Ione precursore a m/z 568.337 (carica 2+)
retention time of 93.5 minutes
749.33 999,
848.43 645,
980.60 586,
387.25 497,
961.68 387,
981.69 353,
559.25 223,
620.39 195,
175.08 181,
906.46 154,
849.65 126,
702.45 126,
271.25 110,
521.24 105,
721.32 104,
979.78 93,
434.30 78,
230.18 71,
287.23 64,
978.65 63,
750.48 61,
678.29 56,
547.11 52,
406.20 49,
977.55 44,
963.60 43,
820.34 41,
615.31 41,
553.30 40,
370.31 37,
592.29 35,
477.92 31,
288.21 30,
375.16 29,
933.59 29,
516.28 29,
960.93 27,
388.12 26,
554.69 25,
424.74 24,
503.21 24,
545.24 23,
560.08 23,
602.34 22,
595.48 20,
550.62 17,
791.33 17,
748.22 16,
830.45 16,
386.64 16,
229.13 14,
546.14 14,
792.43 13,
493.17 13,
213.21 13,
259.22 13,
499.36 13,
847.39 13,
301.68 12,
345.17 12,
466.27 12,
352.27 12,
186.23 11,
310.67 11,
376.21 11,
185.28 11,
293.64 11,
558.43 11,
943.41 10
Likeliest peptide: [TMT6plex]-GFSVEVLR [99%]
Modified residues: a TMT 6/10/11-plex tag on the N-terminus | Molecular formula: C49[13C]4H87N12[15N]O14 | Intensity explained: 64% | Backbone bonds with an ion: 7 of 7 | Taxon: Paratrimastix pyriformis | Precursor neutral mass: 1134.659 Da | Residues whose order the peaks leave open: none
Peak assignments: 175.08 (y1) | 387.25 (y3) | 516.28 (y4) | 615.31 (y5) | 702.45 (y6) | 287.23 (b1) | 434.30 (b2) | 521.24 (b3) | 620.39 (b4) | 749.33 (b5) | 848.43 (b6) | 961.68 (b7) | 271.25 (y2-NH3) | 370.31 (y3-NH3) | 503.21 (b3-H2O) | 602.34 (b4-H2O) | 406.20 (a2) | 592.29 (a4) | 721.32 (a5) | 933.59 (a7) | 559.25 (prec-H2O++) | 388.12 (y3 iso1) | 750.48 (b5 iso1)

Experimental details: Taxonomy: Paratrimastix pyriformis. Proteolytic enzyme: trypsin. Instrument = Orbitrap Fusion; fragmentation = CID. The fragment scans are low resolution (about ±0.5 m/z).